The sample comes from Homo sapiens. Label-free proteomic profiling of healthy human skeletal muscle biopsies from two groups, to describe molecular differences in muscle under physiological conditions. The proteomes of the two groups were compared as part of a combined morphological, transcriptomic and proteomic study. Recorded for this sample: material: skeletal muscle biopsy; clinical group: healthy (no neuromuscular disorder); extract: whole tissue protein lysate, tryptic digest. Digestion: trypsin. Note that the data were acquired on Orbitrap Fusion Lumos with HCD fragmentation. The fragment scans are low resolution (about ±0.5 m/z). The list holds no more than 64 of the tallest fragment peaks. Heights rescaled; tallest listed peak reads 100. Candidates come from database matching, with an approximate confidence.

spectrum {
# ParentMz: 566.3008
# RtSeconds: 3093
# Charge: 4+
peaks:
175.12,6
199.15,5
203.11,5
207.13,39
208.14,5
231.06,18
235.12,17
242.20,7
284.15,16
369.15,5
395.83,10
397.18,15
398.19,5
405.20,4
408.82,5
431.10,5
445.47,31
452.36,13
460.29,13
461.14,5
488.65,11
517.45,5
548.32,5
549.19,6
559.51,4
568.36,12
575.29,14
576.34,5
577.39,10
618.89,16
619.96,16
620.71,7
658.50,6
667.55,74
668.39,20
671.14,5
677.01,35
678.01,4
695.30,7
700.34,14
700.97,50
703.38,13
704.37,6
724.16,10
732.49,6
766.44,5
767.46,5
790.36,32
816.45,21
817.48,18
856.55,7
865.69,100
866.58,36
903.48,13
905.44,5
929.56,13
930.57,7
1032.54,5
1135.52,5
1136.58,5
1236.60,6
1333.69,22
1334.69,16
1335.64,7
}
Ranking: {"YAGLKPGELPTCESLKDTIAR": "almost certain"}
Chemical formula: C99H164N26O32S
Monoisotopic mass: 2261.1726 Da
Matched intensity: 62%
Cleavages seen: 13 of 20
Protein: Phosphoglycerate mutase 2 (PGAM2, P15259)
Position in protein: 142-162
Protein's organism: Homo sapiens
Observed mass: 2261.174 Da
Order taken from the database: G3-L4, P6-L9, S14-L15, T18-A20
Labelled peaks: 175.12 y_1 +R, 460.29 y_4 +TIA, 575.29 y_5 +D, 703.38 y_6 +K, 903.48 y_8 +SL, 452.36 y_8^2, 1032.54 y_9 +E, 1135.52 y_10 +C, 568.36 y_10^2, 1236.60 y_11 +T, 618.89 y_11^2, 1333.69 y_12 +P, 667.55 y_12^2, 445.47 y_12^3, 865.69 y_16^2, 577.39 y_16^3, 619.96 y_17^3 +K, 677.01 y_19^3 +GL, 700.34 y_20^3 +A, 235.12 b_2 +YA, 405.20 b_4 +GL, 658.50 y_12-H2O^2, 856.55 y_16-H2O^2, 207.13 a_2, 724.16 y_13^2 or b_14^2, 816.45 y_7 or b_8, 929.56 b_9 or y_17^2, 461.14 y_4+i, 576.34 y_5+i, 704.37 y_6+i, 1136.58 y_10+i, 1334.69 y_12+i